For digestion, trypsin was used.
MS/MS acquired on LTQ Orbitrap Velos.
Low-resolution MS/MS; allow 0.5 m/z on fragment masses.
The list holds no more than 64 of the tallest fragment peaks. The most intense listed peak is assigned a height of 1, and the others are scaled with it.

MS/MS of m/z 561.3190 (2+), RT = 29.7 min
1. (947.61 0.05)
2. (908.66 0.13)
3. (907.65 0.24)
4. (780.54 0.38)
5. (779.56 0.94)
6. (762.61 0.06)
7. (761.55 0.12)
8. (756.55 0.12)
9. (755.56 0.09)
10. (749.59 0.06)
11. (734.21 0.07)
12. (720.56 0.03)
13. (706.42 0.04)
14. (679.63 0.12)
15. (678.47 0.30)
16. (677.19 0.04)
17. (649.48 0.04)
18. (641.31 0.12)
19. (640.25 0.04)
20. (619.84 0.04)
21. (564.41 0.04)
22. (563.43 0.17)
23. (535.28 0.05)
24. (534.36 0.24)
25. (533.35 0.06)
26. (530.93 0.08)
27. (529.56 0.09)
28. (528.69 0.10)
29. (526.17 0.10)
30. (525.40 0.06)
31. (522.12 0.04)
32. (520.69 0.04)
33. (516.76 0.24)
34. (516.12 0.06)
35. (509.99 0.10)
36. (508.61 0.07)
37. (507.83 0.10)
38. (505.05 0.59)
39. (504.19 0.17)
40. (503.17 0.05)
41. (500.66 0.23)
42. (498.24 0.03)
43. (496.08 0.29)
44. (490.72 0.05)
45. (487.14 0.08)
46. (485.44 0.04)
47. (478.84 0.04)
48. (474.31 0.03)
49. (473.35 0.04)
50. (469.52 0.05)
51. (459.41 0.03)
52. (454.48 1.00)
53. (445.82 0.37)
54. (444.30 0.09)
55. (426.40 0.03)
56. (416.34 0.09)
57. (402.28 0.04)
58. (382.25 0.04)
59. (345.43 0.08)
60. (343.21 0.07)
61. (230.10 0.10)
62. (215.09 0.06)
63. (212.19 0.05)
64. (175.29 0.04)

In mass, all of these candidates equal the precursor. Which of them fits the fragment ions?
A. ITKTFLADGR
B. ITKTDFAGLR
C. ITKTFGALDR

The answer is B.

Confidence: high
Peak annotations: 175.29 (y1), 345.43 (y3), 416.34 (y4), 563.43 (y5), 678.47 (y6), 779.56 (y7), 907.65 (y8), 454.48 (y8^2+), 505.05 (y9^2+), 343.21 (b3), 444.30 (b4), 706.42 (b6), 947.61 (b9), 761.55 (y7-H2O), 496.08 (y9-H2O^2+), 426.40 (b4-H2O), 564.41 (y5 isotope), 679.63 (y6 isotope), 780.54 (y7 isotope), 908.66 (y8 isotope)